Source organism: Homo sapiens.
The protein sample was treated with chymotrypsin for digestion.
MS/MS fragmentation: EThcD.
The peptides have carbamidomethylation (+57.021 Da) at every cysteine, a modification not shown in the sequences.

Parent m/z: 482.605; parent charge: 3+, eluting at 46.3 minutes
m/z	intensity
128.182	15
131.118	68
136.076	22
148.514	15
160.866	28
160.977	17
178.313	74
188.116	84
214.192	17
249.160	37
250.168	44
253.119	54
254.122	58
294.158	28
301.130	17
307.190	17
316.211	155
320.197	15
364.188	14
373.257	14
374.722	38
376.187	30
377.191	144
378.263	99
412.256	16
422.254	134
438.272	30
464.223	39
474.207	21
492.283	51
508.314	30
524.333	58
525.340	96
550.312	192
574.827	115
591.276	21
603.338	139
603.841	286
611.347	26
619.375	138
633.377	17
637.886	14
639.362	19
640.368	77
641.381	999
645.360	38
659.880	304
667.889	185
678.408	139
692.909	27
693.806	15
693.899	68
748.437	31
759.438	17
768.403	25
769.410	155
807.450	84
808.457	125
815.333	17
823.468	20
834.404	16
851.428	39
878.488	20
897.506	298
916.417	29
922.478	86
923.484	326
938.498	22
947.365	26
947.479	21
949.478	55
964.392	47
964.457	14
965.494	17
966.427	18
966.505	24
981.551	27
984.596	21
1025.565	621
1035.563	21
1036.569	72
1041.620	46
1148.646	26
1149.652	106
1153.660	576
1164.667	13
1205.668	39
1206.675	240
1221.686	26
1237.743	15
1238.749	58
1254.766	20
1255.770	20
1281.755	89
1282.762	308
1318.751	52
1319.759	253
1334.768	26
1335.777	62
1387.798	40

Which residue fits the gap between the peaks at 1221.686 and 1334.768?
With a residue mass of 113.084, leucine or isoleucine (L/I) matches the gap of 113.082.

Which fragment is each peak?
imm(Y) 136.076 | z2 294.158 | c4 412.256 | z3 422.254 | y3 438.272 | b5 508.314 | c5-H 524.333 | c5 525.340 | z4 550.312 | z9++ 574.827 | z10++ 603.338 | y10++ 611.347 | c6-H 639.362 | c6 640.368 | c11++ 641.381 | z11++ 659.880 | y11++ 667.889 | z5 678.408 | c7-H 768.403 | c7 769.410 | z6 807.450 | z6+H 808.457 | y6 823.468 | c8 897.506 | z7 922.478 | z7+H 923.484 | y7 938.498 | c9 1025.565 | z8 1035.563 | z8+H 1036.569 | z9 1148.646 | z9+H 1149.652 | c10 1153.660 | y9 1164.667 | z10 1205.668 | z10+H 1206.675 | y10 1221.686 | c11 1281.755 | z11 1318.751 | z11+H 1319.759 | y11 1334.768

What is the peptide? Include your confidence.
[-17.0265]-QIGLLDEKQKKY
Assignment confidence: firm, 99%
Other contenders: -

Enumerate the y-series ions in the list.
y3, y6, y7, y9, y10 and y11.

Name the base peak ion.
The peak at m/z 641.381 is the ion c11++, which here means the first 11 residues (QIGLLDEKQKK), charge 2+.

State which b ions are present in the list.
b5.

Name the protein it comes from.
Probable serine carboxypeptidase CPVL (CPVL, Q9H3G5), residues 255 to 266.